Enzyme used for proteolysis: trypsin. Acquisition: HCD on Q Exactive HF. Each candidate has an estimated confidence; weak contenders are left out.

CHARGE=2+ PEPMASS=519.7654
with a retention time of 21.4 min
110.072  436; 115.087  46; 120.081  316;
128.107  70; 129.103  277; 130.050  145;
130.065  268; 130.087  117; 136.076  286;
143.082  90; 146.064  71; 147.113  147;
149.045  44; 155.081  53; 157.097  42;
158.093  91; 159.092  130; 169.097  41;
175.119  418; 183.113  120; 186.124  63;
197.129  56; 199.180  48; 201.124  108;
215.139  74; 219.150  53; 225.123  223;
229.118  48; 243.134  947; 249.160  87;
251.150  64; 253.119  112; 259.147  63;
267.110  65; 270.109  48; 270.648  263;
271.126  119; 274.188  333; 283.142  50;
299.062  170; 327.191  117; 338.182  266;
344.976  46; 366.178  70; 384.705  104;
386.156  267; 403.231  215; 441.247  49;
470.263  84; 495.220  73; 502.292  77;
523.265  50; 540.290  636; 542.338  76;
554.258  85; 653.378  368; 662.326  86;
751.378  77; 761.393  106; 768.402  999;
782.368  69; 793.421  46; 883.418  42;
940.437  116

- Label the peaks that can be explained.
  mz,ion
110.072,immonium H
130.050,a1
158.093,y1-NH3
175.119,y1
201.124,internal-ID-CO
229.118,internal-ID
243.134,a2
251.150,internal-IH
253.119,b2-H2O
267.110,internal-HE
270.648,y4 2+
271.126,b2
274.188,y2
327.191,y5 2+
366.178,internal-DIH
384.705,y6 2+
386.156,b3
403.231,y3
441.247,y7 2+
495.220,internal-DIHE
523.265,y4-NH3
540.290,y4
653.378,y5
751.378,y6-NH3
768.402,y6

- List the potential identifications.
  [+42.0106]-DIDIHEVR
Estimated probability: 0.85